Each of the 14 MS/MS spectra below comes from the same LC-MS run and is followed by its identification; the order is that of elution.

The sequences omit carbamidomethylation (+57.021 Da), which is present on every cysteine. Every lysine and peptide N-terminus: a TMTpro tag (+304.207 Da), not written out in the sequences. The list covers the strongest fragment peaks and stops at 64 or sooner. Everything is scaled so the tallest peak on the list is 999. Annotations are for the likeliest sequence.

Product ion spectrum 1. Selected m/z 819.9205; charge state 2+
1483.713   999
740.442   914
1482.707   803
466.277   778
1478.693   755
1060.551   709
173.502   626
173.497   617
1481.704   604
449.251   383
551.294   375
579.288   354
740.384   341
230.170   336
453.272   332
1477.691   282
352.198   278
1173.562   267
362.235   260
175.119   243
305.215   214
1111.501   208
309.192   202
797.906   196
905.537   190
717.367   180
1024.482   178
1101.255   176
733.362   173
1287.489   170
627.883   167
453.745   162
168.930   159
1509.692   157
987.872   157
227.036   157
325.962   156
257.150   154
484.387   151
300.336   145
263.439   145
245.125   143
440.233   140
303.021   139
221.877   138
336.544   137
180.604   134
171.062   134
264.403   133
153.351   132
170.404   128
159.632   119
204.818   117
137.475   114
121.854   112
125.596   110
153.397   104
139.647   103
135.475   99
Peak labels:
y1+ +R 175.12
y4+ +PPP 466.28
y10++ 453.75
y12+ +PG 1060.55
b1+ +G 362.24
b3+ +GC 579.29
b5+ +PG 733.36
b11+ 1173.56
y3-NH3+ 352.20
y4-NH3+ 449.25
a3+ 551.29
tag ion 305.22
Rank 1: GGCPGPGGAGTPPPR
Match probability: 90%
Other contenders: n/a

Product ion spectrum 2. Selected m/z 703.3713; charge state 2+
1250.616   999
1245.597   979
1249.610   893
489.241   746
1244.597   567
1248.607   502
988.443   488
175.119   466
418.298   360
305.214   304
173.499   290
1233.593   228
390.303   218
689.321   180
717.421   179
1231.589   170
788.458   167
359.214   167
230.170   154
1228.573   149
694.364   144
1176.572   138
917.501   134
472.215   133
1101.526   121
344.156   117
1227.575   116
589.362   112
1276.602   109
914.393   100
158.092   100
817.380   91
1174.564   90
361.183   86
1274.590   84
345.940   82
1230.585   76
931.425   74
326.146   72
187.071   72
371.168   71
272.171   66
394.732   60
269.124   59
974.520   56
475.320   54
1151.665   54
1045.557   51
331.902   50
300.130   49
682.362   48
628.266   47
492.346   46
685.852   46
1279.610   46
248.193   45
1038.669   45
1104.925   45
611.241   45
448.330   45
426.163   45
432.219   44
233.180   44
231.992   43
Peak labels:
y1+ +R 175.12
y3+ +GE 361.18
y4+ +A 432.22
y5+ +G 489.24
y7+ +AE 689.32
y8+ +Q 817.38
y9+ +N 931.43
y10+ +G 988.44
b1+ +I 418.30
b2+ +G 475.32
b3+ +N 589.36
b4+ +Q 717.42
b5+ +A 788.46
b6+ +E 917.50
b7+ +G 974.52
b8+ +A 1045.56
y1-NH3+ 158.09
y3-NH3+ 344.16
y5-NH3+ 472.22
y9-NH3+ 914.39
a1+ 390.30
precursor-H2O++ 694.36
internal GNQ 300.13
internal GNQA 371.17
tag ion 305.21
Rank 1: IGNQAEGAGER
Match probability: 99%
Other contenders: n/a

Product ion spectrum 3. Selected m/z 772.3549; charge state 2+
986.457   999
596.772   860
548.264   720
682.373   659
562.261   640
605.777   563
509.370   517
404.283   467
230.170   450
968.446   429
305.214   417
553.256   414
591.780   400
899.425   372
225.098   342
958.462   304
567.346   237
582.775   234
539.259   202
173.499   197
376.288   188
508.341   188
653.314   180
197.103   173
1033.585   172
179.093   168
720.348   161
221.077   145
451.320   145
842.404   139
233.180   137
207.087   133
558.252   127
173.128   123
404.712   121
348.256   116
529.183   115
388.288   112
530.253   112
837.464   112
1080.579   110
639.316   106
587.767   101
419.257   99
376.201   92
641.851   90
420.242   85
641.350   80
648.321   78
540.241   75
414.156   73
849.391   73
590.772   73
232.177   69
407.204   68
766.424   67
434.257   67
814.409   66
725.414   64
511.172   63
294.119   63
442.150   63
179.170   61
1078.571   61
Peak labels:
y2+ +SD 221.08
y5+ +HSL 558.25
b1+ +V 404.28
b2+ +Y 567.35
b3+ +D 682.37
b4+ +C 842.40
b5+ +G 899.43
b6+ +S 986.46
b7++ +H 562.26
b8++ +S 605.78
y5-H2O+ 540.24
b6-H2O+ 968.45
b7-H2O++ 553.26
b8-H2O++ 596.77
b9-H2O++ 653.31
a1+ 376.29
a4+ 814.41
a6+ 958.46
internal SH-CO 197.10
internal SH-H2O 207.09
internal SH 225.10
internal CGSH 442.15
tag ion 305.21
Rank 1: VYDCGSHSLSD
Match probability: 99%
Other contenders: n/a

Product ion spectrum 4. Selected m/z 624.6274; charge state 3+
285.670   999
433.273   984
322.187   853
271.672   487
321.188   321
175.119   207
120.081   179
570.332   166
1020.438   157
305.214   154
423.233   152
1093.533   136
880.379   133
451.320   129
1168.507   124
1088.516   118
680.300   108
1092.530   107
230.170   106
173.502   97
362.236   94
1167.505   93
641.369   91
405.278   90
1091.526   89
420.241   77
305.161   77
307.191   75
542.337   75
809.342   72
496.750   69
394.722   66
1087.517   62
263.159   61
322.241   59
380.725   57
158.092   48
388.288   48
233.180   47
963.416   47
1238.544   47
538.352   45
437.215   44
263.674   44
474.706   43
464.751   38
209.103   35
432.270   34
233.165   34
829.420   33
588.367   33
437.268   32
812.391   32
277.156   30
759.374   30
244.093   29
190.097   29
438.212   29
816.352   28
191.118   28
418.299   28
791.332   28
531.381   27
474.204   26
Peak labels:
y1+ +R 175.12
y2+ +F 322.19
y3+ +D 437.22
y5+ +NE 680.30
y6+ +E 809.34
y7+ +A 880.38
b1+ +Q 433.27
b2+ +H 570.33
b2++ 285.67
b3+ +A 641.37
b3++ 321.19
b4++ +F 394.72
b5++ +G 423.23
b6++ +M[+15.9949] 496.75
y1-NH3+ 158.09
y2-NH3+ 305.16
y6-H2O+ 791.33
y8-CH4SO+ 963.42
y9-CH4SO+ 1020.44
y10-CH4SO+ 1167.51
y11-CH4SO+ 1238.54
b2-NH3++ 277.16
a1+ 405.28
a2+ 542.34
internal HA 209.10
internal EN 244.09
F immonium 120.08
tag ion 305.21
y10-CH4SO+ isotope 1168.51
Rank 1: QHAFGM[+15.9949]AENEDFR
Match probability: 99%
Other contenders: n/a

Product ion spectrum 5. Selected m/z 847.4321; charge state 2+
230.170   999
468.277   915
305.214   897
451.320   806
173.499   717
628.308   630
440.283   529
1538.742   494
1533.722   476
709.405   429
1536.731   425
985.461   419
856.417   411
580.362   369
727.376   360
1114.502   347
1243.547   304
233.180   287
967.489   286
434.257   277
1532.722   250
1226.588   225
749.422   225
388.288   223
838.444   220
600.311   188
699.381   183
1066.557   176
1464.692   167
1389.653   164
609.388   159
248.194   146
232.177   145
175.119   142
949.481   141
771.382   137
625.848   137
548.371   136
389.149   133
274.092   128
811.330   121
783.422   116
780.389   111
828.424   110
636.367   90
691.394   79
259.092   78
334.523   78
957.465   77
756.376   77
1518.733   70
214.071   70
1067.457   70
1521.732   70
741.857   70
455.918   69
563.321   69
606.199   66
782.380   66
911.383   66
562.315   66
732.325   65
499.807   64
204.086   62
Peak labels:
y1+ +K 451.32
y2+ +E 580.36
y3+ +E 709.41
y4+ +E 838.44
y5+ +E 967.49
y6+ +V 1066.56
y7+ +C 1226.59
b1+ +Y 468.28
b2+ +C 628.31
b3+ +V 727.38
b4+ +E 856.42
b5+ +E 985.46
b6+ +E 1114.50
b7+ +E 1243.55
y3-H2O+ 691.39
y5-H2O+ 949.48
a1+ 440.28
a2+ 600.31
a3+ 699.38
a4+ 828.42
a5+ 957.47
internal EE 259.09
internal CVE 389.15
tag ion 305.21
Rank 1: YCVEEEEK
Match probability: 99%
Other contenders: n/a

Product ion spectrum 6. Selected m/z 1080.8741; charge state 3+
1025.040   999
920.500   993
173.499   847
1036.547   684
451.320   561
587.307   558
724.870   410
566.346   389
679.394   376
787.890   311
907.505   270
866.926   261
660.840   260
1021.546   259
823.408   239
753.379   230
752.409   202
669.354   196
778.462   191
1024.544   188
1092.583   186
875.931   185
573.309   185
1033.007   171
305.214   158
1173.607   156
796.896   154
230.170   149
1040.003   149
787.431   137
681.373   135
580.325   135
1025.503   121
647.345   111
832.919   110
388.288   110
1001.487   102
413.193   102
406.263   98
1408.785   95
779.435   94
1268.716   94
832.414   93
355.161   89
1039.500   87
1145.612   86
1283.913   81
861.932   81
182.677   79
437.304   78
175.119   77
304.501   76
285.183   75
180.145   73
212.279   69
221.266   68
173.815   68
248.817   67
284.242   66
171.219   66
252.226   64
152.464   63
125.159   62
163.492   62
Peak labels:
y1+ +K 451.32
y2+ +D 566.35
y3+ +D 681.37
y4+ +A 752.41
y6+ +PA 920.50
y7+ +T 1021.55
y8+ +A 1092.58
b1+ +T 406.26
b3+ +SS 580.33
b4+ +V 679.39
b5+ +V 778.46
b6+ +E 907.51
b7+ +E 1036.55
b8+ +H 1173.61
b8++ 587.31
b9++ +F 660.84
b10++ +Q 724.87
b11++ +G 753.38
b12++ +S 796.90
b13++ +A 832.41
b14++ +S 875.93
b17++ +PTE 1039.50
y9-H2O+ 1145.61
y9-H2O++ 573.31
y18-H2O++ 1025.50
b12-H2O++ 787.89
b13-H2O++ 823.41
b14-H2O++ 866.93
internal PAAD 355.16
internal HFQ 413.19
tag ion 305.21
b13++ isotope 832.92
b17++ isotope 1040.00
Rank 1: TSSVVEEHFQGSASPTEAATPAADDK
Match probability: 99%
Other contenders: n/a

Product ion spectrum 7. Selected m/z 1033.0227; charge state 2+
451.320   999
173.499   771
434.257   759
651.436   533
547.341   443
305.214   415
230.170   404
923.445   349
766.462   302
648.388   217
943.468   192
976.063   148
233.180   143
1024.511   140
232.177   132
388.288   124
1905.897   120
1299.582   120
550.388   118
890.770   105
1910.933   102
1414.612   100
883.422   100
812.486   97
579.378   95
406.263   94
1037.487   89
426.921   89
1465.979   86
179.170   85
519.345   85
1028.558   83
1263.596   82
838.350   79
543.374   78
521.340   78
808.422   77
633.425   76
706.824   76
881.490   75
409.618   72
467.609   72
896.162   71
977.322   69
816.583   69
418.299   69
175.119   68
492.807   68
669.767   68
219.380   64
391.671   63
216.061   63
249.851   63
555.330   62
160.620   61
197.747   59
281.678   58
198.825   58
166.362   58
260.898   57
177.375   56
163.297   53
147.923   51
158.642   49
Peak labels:
y1+ +K 451.32
y2+ +V 550.39
y3+ +T 651.44
y4+ +D 766.46
y5+ +D 881.49
y6+ +F 1028.56
b1+ +E 434.26
b2+ +I 547.34
b3+ +T 648.39
b4+ +C 808.42
b5+ +D 923.45
b6+ +N 1037.49
b8+ +FD 1299.58
b9+ +D 1414.61
y3-H2O+ 633.43
a1+ 406.26
a2+ 519.35
precursor-NH3++ 1024.51
tag ion 305.21
Rank 1: EITCDNFDDTVK
Match probability: 99%
Other contenders: n/a

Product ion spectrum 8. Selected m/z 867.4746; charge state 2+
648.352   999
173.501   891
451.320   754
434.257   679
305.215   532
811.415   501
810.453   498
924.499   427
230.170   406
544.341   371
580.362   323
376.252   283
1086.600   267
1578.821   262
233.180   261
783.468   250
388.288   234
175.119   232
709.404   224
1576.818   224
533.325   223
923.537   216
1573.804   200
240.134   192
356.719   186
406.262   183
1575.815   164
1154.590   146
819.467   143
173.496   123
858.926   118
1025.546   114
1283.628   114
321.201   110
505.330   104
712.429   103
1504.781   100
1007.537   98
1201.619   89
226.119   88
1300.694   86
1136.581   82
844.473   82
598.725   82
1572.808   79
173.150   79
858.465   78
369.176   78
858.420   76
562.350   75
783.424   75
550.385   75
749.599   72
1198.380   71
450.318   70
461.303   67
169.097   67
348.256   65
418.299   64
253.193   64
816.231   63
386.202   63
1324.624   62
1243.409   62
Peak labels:
y1+ +K 451.32
y2+ +E 580.36
y3+ +E 709.40
y4+ +T 810.45
y5+ +L 923.54
y6+ +Y 1086.60
y7+ +D 1201.62
y8+ +V 1300.69
b1+ +E 434.26
b2+ +V 533.33
b3+ +D 648.35
b4+ +Y 811.42
b5+ +L 924.50
b6+ +T 1025.55
b7+ +E 1154.59
b8+ +E 1283.63
y2-H2O+ 562.35
b6-H2O+ 1007.54
b7-H2O+ 1136.58
a1+ 406.26
a2+ 505.33
a4+ 783.42
precursor-H2O++ 858.47
tag ion 305.22
Rank 1: EVDYLTEEK
Match probability: 99%
Other contenders: n/a

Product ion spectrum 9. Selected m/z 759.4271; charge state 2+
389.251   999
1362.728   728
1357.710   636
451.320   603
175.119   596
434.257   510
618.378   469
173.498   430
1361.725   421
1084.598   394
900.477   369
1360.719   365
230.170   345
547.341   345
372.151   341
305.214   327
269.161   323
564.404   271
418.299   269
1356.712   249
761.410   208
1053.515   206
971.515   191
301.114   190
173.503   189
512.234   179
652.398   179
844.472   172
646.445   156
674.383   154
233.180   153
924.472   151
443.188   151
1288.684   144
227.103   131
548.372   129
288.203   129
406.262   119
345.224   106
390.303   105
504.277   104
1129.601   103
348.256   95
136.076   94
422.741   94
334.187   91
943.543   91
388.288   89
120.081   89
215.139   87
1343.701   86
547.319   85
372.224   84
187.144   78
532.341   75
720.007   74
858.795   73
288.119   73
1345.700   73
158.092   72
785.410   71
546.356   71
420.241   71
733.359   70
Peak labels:
y1+ +R 175.12
y2+ +L 288.20
y3+ +T 389.25
y4+ +D 504.28
y6+ +VA 674.38
y8+ +PE 900.48
y9+ +A 971.52
y10+ +L 1084.60
b1+ +E 434.26
b2+ +L 547.34
b3+ +A 618.38
b5+ +PE 844.47
b6+ +V 943.54
b8+ +AD 1129.60
y1-NH3+ 158.09
y3-NH3+ 372.22
y7-H2O+ 785.41
a1+ 406.26
internal ADT 288.12
internal PEVAD 512.23
tag ion 305.21
Rank 1: ELAPEVADTLR
Match probability: 99%
Other contenders: n/a

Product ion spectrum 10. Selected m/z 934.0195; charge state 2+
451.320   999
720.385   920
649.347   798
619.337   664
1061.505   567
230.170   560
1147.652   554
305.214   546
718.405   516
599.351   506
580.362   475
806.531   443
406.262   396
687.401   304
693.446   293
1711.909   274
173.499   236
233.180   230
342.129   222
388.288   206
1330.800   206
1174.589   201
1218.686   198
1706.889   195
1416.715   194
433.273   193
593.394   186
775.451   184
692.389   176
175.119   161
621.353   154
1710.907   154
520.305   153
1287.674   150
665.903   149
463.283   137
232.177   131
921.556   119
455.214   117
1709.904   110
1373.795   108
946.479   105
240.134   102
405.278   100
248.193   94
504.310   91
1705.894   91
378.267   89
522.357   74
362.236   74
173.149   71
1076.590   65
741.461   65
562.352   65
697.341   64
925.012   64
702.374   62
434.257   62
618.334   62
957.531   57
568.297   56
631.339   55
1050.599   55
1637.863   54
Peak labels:
y1+ +K 451.32
y2+ +E 580.36
y3+ +L 693.45
y4+ +L 806.53
y5+ +D 921.56
y6+ +E 1050.60
y7+ +P 1147.65
y8+ +A 1218.69
b1+ +T 406.26
b2+ +G 463.28
b3+ +G 520.31
b4+ +E 649.35
b5+ +A 720.39
b7+ +PE 946.48
b8+ +D 1061.51
b9+ +L 1174.59
b10+ +L 1287.67
b11+ +E 1416.72
y2-H2O+ 562.35
b4-H2O+ 631.34
b5-H2O+ 702.37
a1+ 378.27
a4+ 621.35
a5+ 692.39
precursor-H2O++ 925.01
internal PED 342.13
internal PEDL 455.21
internal PEDLL 568.30
internal PEDLLE 697.34
tag ion 305.21
Rank 1: TGGEAPEDLLEK
Match probability: 99%
Other contenders: n/a

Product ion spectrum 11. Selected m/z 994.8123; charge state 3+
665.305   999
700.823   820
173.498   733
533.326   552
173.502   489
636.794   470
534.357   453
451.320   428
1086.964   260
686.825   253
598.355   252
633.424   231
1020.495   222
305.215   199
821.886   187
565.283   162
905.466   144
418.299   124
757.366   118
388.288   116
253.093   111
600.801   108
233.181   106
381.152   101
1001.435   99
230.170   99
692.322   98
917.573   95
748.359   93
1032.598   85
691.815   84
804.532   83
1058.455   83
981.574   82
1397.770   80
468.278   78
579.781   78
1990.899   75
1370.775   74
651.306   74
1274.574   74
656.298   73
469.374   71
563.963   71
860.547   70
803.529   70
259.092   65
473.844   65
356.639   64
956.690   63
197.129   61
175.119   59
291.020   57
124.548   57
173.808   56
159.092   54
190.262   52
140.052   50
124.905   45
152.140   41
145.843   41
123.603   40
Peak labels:
y1+ +K 451.32
y2+ +M[+15.9949] 598.36
y7+ 981.57
b1+ +L 418.30
b2+ +D 533.33
b5+ +WGE 905.47
b6+ +D 1020.50
b8++ +HD 636.79
b9++ +G 665.31
b10++ +A 700.82
b11++ +L 757.37
b12++ +E 821.89
b15++ +EDD 1001.44
b17++ +GG 1058.46
b18++ +G 1086.96
y2-CH4SO+ 534.36
y3-CH4SO+ 633.42
y5-CH4SO+ 803.53
y6-CH4SO+ 860.55
y7-CH4SO+ 917.57
y8-CH4SO+ 1032.60
b9-H2O++ 656.30
b10-H2O++ 691.82
b11-H2O++ 748.36
internal DH 253.09
internal EE 259.09
internal HDGA 381.15
W immonium 159.09
tag ion 305.22
b10-H2O++ isotope 692.32
Rank 1: LDWGEDHDGALEEDDGGGLVM[+15.9949]K
Match probability: 99%
Other contenders: n/a

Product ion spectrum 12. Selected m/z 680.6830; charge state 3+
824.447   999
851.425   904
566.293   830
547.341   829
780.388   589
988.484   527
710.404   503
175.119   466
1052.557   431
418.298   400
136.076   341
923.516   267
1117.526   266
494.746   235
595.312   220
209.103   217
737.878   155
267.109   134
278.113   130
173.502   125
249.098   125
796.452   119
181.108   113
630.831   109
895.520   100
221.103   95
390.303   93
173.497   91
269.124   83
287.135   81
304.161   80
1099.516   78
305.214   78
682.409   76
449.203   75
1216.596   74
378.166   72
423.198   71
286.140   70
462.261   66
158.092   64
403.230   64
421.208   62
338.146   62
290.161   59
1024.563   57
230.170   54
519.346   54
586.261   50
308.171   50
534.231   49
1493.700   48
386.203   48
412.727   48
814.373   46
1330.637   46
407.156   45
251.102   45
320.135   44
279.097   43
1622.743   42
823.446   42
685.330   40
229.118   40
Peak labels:
y1+ +R 175.12
y2+ +E 304.16
y3+ +V 403.23
y4+ +Y 566.29
y6+ +VD 780.39
y7+ +A 851.43
y8+ +H 988.48
y8++ 494.75
y9+ +E 1117.53
y10+ +V 1216.60
y11+ +N 1330.64
y12+ +Y 1493.70
y13+ +E 1622.74
b1+ +I 418.30
b2+ +E 547.34
b3+ +Y 710.40
b4+ +N 824.45
b5+ +V 923.52
b6+ +E 1052.56
b7++ +H 595.31
b8++ +A 630.83
b10++ +VD 737.88
y1-NH3+ 158.09
y2-NH3+ 287.14
y3-NH3+ 386.20
y9-H2O+ 1099.52
a1+ 390.30
a2+ 519.35
a3+ 682.41
a4+ 796.45
a5+ 895.52
a6+ 1024.56
internal HA-CO 181.11
internal HA 209.10
internal VE 229.12
internal EH-H2O 249.10
internal DY-CO 251.10
internal EH 267.11
internal YN 278.11
internal DY 279.10
internal AVD 286.14
internal HAV 308.17
internal EHA-H2O 320.14
internal EHA 338.15
internal VDY 378.17
internal EYN 407.16
internal HAVD 423.20
internal AVDY 449.20
Y immonium 136.08
tag ion 305.21
Rank 1: IEYNVEHAVDYVER
Match probability: 99%
Other contenders: n/a

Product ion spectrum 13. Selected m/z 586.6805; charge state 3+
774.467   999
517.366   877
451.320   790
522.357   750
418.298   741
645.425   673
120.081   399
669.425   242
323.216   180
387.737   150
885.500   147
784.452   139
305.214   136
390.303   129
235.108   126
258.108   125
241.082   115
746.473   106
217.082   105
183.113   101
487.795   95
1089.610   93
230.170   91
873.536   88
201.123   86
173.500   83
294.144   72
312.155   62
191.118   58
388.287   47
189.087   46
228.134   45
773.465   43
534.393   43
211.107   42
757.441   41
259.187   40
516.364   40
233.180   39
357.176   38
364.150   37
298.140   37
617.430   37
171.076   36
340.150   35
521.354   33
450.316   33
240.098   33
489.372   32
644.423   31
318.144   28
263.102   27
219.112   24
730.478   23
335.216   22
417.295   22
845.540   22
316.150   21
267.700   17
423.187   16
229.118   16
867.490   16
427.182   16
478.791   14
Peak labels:
y1+ +K 451.32
y2+ +A 522.36
y3+ +F 669.43
y3++ 335.22
y4+ +D 784.45
y5+ +T 885.50
b1+ +L 418.30
b2+ +V 517.37
b3+ +Q 645.43
b4+ +E 774.47
b5+ +V 873.54
b7+ +TD 1089.61
y5-H2O+ 867.49
b4-NH3+ 757.44
a1+ 390.30
a2+ 489.37
a3+ 617.43
a4+ 746.47
a5+ 845.54
internal VT-H2O 183.11
internal TD-CO 189.09
internal FA-CO 191.12
internal VT 201.12
internal EV-H2O 211.11
internal TD 217.08
internal FA 219.11
internal VQ 228.13
internal EV 229.12
internal DF-CO 235.11
internal QE-H2O 240.10
internal QE 258.11
internal DF 263.10
internal VTD-H2O 298.14
internal VTD 316.15
internal VQE 357.18
internal TDF 364.15
F immonium 120.08
tag ion 305.21
Rank 1: LVQEVTDFAK
Match probability: 99%
Other contenders: n/a

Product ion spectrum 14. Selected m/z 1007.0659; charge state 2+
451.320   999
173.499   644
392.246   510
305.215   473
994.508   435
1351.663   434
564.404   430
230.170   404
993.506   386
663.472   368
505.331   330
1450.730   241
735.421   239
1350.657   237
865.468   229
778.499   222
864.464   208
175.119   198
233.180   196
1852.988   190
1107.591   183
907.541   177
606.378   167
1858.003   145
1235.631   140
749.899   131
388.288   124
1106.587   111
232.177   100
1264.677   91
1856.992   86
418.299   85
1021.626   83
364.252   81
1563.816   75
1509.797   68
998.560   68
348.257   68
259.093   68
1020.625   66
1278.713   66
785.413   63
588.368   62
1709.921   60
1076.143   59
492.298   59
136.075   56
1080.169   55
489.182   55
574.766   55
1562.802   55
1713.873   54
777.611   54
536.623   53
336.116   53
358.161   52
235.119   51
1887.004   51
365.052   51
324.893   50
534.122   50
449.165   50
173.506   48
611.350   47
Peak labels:
y1+ +K 451.32
y2+ +L 564.40
y3+ +V 663.47
y4+ +D 778.50
y5+ +E 907.54
y6+ +I 1020.63
y8+ +EE 1278.71
b1+ +S 392.25
b2+ +L 505.33
b3+ +T 606.38
b4+ +E 735.42
b5+ +E 864.46
b6+ +E 993.51
b7+ +I 1106.59
b8+ +E 1235.63
b9+ +D 1350.66
b11+ +VL 1562.80
b3-H2O+ 588.37
a1+ 364.25
precursor-NH3++ 998.56
internal EE 259.09
internal IED 358.16
internal TEEE 489.18
tag ion 305.22
b5+ isotope 865.47
b6+ isotope 994.51
y6+ isotope 1021.63
b11+ isotope 1563.82
Rank 1: SLTEEEIEDVLK
Match probability: 99%
Other contenders: n/a

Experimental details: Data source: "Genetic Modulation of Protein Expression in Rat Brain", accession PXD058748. Sample source (organism): Rattus norvegicus. Sample conditions: material: whole brain. The protein sample was treated with trypsin for digestion. MS/MS on Orbitrap Fusion, fragmentation by HCD.